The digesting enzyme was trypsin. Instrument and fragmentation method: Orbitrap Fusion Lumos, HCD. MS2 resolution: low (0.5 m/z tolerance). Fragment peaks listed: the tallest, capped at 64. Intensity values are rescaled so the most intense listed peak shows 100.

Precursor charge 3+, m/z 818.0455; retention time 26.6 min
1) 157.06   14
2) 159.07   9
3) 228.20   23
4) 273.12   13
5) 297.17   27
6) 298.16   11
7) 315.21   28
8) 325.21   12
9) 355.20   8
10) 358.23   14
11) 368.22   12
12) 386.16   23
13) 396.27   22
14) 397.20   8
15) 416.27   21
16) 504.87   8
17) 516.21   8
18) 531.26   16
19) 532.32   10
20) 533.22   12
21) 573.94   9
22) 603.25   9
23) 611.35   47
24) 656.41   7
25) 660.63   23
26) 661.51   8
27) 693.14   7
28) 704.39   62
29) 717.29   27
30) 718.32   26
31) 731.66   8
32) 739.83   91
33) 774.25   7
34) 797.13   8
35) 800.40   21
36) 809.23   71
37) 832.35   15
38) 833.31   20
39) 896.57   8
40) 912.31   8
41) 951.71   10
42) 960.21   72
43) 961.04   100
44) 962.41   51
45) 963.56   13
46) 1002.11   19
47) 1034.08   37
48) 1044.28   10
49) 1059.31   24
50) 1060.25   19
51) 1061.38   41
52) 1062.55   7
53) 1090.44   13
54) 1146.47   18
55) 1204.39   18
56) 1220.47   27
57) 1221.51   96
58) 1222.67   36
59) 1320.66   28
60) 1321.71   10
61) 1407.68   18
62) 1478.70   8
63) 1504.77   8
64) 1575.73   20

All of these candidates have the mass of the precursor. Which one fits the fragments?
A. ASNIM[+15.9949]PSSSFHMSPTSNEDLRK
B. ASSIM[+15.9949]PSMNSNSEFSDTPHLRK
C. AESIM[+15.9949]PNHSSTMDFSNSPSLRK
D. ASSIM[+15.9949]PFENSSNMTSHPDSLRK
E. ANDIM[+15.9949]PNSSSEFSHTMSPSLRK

Candidate A. Matched b and y ions per candidate: 19 for A, 4 for B, 2 for C, 4 for D and 2 for E.

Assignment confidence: very high
Peak labels: {"y17^2+": 960.21, "y8": 962.41, "y18^2+": 1034.08, "b7": 717.29, "b4": 386.16, "y3": 416.27, "y10": 1146.47, "y4": 531.26, "y8 isotope": 963.56, "y19^2+": 1090.44, "b3": 273.12, "b5": 533.22, "b4-18": 368.22, "y10^2+": 573.94, "b2": 159.07, "y16^2+": 912.31, "b5-17": 516.21, "y6": 774.25}